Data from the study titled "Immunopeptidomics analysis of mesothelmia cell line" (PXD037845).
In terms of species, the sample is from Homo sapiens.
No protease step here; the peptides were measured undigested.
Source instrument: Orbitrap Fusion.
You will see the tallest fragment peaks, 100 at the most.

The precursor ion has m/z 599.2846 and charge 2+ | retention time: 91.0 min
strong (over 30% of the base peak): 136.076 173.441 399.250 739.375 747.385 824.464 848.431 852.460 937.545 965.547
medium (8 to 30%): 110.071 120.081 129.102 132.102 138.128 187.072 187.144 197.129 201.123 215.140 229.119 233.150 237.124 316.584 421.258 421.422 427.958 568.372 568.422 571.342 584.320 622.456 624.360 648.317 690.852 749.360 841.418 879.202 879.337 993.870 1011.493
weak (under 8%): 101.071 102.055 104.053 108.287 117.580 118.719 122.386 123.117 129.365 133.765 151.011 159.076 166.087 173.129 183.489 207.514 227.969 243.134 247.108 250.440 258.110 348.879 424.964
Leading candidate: GEYTYYFRV
Estimated confidence: 99%
Modifications: none; Calculated mass: 1196.5502 Da; Mass error: +3.7 ppm; Backbone bonds with an ion: 5 of 8; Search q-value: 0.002; Species: Homo sapiens; Precursor neutral mass: 1196.555 Da; Order taken from the database: G1-E2, F7-V9
Assigned peaks:
immonium Y 136.076
y6 848.431
y5 747.385
y4 584.320
y7 1011.493
immonium F 120.081
b2 187.072
y3 421.258
immonium E 102.055
a2 159.076